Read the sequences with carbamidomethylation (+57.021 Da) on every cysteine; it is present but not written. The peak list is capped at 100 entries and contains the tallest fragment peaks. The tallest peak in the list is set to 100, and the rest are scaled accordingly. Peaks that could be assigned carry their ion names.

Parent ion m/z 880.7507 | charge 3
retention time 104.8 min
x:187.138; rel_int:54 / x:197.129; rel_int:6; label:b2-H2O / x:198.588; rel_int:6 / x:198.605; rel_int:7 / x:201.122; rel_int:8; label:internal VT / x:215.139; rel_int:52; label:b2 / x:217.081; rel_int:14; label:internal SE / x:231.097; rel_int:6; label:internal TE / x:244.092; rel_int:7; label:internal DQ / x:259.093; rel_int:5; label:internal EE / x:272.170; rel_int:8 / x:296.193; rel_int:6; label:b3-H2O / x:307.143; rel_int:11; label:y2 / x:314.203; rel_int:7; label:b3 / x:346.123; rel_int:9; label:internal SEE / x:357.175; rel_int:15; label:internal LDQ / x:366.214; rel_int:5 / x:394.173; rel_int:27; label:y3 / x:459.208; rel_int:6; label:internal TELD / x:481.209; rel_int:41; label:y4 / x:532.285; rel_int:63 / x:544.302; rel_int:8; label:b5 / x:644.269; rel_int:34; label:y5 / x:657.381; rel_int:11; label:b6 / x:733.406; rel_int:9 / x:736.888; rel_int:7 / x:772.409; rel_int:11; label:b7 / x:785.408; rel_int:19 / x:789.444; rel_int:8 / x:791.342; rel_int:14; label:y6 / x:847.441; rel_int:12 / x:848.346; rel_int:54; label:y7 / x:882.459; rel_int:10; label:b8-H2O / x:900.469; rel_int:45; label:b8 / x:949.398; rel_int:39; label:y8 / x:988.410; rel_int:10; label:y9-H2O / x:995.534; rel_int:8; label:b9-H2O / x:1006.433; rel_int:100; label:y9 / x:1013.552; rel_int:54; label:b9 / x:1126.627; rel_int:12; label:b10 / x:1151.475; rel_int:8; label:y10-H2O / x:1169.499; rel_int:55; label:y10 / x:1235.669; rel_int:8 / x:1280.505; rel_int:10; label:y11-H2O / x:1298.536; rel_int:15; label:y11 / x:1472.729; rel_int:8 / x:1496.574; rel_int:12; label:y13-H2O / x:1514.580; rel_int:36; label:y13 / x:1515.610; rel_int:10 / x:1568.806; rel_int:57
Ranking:
* TLVTELDQLISEEYGTGFYSSCK | confident, 99%
Mass error: -0.4 ppm; Bond coverage: 18 of 22; Protein match: SSD domain-containing protein (SMACR_00676, A0A8S8ZV52); Organism: Sordaria macrospora

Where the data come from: Sample origin: Sordaria macrospora. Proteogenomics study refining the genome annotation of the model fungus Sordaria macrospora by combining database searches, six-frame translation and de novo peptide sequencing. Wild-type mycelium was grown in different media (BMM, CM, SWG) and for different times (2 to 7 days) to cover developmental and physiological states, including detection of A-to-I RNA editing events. Sample details: strain: R19027 (wild type); genotype: wild type; genome: PRJNA391581; material: mycelium; time: 7 days; medium: BMM liquid medium; method: trypsin digestion, pH 8. The proteins were cleaved with trypsin.